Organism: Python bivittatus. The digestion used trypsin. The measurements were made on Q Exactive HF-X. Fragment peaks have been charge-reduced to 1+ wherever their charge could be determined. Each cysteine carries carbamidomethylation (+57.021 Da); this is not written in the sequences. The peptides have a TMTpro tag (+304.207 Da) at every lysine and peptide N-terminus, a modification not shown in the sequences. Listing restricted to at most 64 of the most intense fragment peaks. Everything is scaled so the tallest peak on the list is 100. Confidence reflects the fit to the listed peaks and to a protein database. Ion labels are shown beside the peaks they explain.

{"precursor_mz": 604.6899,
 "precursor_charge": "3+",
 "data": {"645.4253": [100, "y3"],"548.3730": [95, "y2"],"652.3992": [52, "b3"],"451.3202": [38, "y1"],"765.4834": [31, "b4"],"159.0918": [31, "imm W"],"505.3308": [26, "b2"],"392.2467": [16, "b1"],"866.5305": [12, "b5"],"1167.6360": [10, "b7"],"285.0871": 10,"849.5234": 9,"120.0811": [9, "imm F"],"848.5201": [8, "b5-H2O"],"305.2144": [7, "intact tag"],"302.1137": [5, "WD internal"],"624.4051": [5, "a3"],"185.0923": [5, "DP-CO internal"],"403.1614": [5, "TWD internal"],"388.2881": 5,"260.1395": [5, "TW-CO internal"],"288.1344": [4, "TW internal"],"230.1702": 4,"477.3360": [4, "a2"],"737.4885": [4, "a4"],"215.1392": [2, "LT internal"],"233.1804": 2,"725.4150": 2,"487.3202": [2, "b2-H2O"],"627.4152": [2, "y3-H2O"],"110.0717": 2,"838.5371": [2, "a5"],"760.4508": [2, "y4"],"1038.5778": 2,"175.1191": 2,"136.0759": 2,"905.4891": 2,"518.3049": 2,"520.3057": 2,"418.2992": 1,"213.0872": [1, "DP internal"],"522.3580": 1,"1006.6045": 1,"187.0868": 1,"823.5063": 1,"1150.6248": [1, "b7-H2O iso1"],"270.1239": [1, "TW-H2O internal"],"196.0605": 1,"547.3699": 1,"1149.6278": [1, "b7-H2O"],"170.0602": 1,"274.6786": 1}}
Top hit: SIFLTWDPPK
Chance of being right: 99%
Calculated monoisotopic mass: 1811.0479 Da
Cleavages seen: 9 of 9
Measured neutral mass: 1811.048 Da
Order not shown by the fragments: none